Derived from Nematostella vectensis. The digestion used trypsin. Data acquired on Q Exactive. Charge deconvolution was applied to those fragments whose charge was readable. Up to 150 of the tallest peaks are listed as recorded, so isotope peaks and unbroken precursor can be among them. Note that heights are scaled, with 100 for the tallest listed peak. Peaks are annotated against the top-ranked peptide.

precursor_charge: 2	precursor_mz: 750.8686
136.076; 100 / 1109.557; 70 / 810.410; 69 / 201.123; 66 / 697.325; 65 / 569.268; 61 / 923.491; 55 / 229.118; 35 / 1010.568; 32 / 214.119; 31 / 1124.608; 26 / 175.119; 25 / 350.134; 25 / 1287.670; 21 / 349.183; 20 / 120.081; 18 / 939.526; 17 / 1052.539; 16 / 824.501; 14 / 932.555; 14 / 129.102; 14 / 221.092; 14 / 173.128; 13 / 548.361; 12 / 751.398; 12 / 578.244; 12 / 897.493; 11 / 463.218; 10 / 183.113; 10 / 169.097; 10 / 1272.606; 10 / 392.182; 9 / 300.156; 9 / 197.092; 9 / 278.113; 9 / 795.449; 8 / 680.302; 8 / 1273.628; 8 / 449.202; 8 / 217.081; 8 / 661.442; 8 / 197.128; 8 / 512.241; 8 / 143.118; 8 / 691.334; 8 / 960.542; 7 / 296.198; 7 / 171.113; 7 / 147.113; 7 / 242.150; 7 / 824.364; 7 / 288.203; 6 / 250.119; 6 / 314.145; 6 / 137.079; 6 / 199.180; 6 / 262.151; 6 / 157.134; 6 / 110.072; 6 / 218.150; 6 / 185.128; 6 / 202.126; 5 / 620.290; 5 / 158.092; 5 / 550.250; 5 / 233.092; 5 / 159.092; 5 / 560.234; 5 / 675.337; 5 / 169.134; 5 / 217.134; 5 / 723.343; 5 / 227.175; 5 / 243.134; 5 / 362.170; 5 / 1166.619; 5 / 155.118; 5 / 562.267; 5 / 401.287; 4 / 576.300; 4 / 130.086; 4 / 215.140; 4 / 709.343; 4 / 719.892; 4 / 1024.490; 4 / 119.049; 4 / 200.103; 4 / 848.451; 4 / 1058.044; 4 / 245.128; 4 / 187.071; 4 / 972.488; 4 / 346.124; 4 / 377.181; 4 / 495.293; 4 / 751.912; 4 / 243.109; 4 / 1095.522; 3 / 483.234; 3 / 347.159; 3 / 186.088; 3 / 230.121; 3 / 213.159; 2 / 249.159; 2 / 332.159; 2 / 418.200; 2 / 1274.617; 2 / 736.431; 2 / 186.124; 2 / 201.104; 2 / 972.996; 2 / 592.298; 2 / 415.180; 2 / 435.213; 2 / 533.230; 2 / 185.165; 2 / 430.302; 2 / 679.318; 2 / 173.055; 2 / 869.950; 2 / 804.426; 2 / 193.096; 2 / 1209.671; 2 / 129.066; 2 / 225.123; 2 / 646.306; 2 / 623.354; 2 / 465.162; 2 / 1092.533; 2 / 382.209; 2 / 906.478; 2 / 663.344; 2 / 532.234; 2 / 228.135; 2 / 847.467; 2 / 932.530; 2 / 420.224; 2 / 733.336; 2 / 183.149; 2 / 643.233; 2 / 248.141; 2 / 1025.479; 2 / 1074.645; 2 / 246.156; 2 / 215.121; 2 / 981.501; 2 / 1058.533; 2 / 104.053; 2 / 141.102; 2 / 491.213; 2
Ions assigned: [(175.119, "y1"), (262.151, "y2"), (349.183, "y3"), (512.241, "y4"), (569.268, "y5"), (697.325, "y6"), (810.410, "y7"), (923.491, "y8"), (1052.539, "y9"), (1109.557, "y10"), (229.118, "b2"), (392.182, "b3"), (449.202, "b4"), (578.244, "b5"), (691.334, "b6"), (158.092, "y1-NH3"), (245.128, "y2-NH3"), (332.159, "y3-NH3"), (679.318, "y6-H2O"), (680.302, "y6-NH3"), (906.478, "y8-NH3"), (1092.533, "y10-NH3"), (560.234, "b5-H2O"), (201.123, "a2"), (550.250, "a5"), (186.088, "int QG"), (187.071, "int GE"), (193.096, "int YG-CO"), (199.180, "int LL-CO"), (215.140, "int EL-CO"), (221.092, "int YG"), (225.123, "int EL-H2O"), (227.175, "int LL"), (242.150, "int LQ"), (243.134, "int EL"), (300.156, "int GEL"), (350.134, "int YGE"), (463.218, "int LYGE"), (136.076, "imm. Y"), (137.079, "imm. Y isotope"), (202.126, "a2 isotope"), (230.121, "b2 isotope")]
Call: DLYGELLQGYSSR
Certainty: 99%
Not ruled out: none in contention
PTMs: none
Chemical formula: C66H101N17O23
Calculated mass: 1499.7256 Da
Explained intensity: 56%
Source protein: Protein MIX23 (NEMVEDRAFT_v1g244177, A7SBS3)
Location: 100-112
Measured neutral mass: 1499.723 Da
Stretches of unproven order: D1-L2